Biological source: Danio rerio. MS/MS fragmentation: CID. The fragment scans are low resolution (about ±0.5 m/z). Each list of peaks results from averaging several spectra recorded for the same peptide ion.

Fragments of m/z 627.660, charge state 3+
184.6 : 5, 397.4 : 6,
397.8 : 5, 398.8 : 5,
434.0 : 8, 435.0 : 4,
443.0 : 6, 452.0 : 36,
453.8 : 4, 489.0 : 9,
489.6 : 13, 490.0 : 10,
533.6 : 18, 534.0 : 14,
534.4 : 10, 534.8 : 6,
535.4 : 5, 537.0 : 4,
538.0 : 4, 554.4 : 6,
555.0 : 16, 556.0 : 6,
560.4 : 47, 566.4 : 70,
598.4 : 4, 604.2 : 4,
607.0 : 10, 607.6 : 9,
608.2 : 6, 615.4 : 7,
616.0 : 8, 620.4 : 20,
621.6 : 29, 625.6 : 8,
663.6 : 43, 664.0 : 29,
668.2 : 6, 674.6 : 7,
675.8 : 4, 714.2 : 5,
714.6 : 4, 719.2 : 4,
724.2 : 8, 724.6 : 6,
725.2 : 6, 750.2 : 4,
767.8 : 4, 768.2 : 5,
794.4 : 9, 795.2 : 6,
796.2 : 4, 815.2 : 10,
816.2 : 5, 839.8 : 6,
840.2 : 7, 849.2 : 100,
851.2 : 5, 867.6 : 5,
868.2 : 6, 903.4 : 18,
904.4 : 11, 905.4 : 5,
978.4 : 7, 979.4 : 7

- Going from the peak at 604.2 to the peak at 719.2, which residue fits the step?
  The observed gap, 115.0, agrees with the residue mass of aspartate (D), 115.0.

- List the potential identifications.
  AIPTATIFYPSDAVSAEK
Probability correct: 99%

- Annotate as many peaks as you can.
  {"y4": 434.0, "y9(2+)": 452.0, "b9(2+)": 489.6, "y10(2+)": 533.6, "b6": 555.0, "b6 iso1": 556.0, "y6": 604.2, "y11(2+)": 607.0, "prec-18(3+)": 621.6, "y12(2+)": 663.6, "b7": 668.2, "y13(2+)": 714.2, "y7": 719.2, "b14(2+)": 724.2, "b15(2+)": 767.8, "b16-18(2+)": 794.4, "b8": 815.2, "b8 iso1": 816.2, "y16(2+)": 849.2, "y9": 903.4, "y9 iso1": 904.4, "b9": 978.4}

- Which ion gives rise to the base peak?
  Peak m/z 849.2 -> y16(2+): the last 16 residues (PTATIFYPSDAVSAEK), charge 2+.

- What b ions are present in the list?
  b6, b7, b8, b9, b14 and b15.

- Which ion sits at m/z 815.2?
  The ion observed at m/z 815.2 is b8. It represents the first 8 residues (AIPTATIF), charge 1+.

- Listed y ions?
  y4, y6, y7, y9, y10, y11, y12, y13 and y16.